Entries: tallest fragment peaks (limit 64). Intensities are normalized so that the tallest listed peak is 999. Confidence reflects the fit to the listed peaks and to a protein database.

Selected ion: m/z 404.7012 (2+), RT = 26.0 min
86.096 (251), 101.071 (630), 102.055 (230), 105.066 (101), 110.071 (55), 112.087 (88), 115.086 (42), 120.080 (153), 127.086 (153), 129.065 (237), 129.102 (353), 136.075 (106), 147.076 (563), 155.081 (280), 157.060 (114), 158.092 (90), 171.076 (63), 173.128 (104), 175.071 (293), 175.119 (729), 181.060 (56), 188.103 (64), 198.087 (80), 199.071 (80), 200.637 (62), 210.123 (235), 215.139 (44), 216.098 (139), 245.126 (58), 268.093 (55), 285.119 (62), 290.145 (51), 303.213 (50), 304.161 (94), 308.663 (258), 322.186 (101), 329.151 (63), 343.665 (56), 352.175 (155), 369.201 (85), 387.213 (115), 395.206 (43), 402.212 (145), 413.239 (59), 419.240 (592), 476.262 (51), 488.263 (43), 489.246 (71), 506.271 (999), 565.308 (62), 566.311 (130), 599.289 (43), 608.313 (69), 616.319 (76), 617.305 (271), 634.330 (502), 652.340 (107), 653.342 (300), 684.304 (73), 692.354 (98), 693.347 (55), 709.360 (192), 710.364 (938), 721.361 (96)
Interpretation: SSQSPFR (99%)
PTMs: none; Calculated mass: 807.3875 Da; Intensity explained: 55%; Neutral mass: 807.388 Da; Order not fixed by the main ion series: none
Ion assignments: 175.119 = y1 +R, 322.186 = y2 +F, 419.240 = y3 +P, 506.271 = y4 +S, 634.330 = y5 +Q, 721.361 = y6 +S, 175.071 = b2 +SS, 158.092 = y1-NH3, 402.212 = y3-NH3, 488.263 = y4-H2O, 489.246 = y4-NH3, 245.126 = y4-NH3^2, 616.319 = y5-H2O, 617.305 = y5-NH3, 308.663 = y5-H2O^2, 352.175 = y6-H2O^2, 157.060 = b2-H2O, 285.119 = b3-H2O, 147.076 = a2, 188.103 = SQ-CO internal, 198.087 = SQ-H2O internal, 216.098 = SQ internal, 101.071 = Imm-Q, 112.087 = Imm-R-NH3, 120.080 = Imm-F

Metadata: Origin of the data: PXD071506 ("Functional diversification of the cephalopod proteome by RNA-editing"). Species listed for the study: Homo sapiens and Doryteuthis pealeii. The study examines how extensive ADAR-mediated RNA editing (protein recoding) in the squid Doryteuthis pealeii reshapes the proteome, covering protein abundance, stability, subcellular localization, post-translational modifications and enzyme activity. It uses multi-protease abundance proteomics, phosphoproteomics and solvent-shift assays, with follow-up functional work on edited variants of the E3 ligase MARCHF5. Digestion of the proteins employed trypsin. The spectra come from Orbitrap Exploris 480, and fragmentation was by HCD.